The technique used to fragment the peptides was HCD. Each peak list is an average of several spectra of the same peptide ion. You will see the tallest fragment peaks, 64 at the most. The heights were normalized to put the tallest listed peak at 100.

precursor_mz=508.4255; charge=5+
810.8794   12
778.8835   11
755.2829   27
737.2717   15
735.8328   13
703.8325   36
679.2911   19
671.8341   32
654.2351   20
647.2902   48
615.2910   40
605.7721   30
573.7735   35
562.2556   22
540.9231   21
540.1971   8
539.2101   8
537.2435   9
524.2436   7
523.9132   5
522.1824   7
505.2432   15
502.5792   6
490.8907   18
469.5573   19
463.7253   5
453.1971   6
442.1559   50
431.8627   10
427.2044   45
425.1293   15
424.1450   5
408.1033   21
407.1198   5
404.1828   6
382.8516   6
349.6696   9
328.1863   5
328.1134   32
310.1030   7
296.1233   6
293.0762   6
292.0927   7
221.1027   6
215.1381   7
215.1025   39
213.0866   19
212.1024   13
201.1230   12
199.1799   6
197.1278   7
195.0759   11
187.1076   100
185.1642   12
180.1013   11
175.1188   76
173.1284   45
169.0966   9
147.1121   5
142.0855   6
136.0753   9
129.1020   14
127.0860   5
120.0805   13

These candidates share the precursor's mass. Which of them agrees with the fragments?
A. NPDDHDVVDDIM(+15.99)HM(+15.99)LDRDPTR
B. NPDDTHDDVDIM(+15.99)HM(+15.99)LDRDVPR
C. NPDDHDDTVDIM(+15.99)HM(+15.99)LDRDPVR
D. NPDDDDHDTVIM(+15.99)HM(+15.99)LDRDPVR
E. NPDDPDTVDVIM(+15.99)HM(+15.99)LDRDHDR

E: NPDDPDTVDVIM(+15.99)HM(+15.99)LDRDHDR. b and y ion matches: 4 for A, 3 for B, 3 for C, 4 for D and 18 for E.

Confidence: 98%
Assigned peaks:
y1	175.12
y3	427.20
y5^2+	349.67
y7^2+	463.73
y8^2+	537.24
y9^2+	605.77
y9^3+	404.18
y10^2+	679.29
y10^3+	453.20
y11^2+	735.83
y11^3+	490.89
y12^3+	523.91
y13^3+	562.26
b2	212.10
b4	442.16
b5	539.21
b6	654.24
b7	755.28
y8-64^2+	505.24
y9-64^2+	573.77
y10-64^2+	647.29
y11-64^2+	703.83
b2-17	195.08
b3-17	310.10
b4-18	424.15
b4-17	425.13
b5-17	522.18
b7-18	737.27
internal PDD	328.11
internal DVI	328.19
internal PDDPD	540.20
y12^3+ 13C	524.24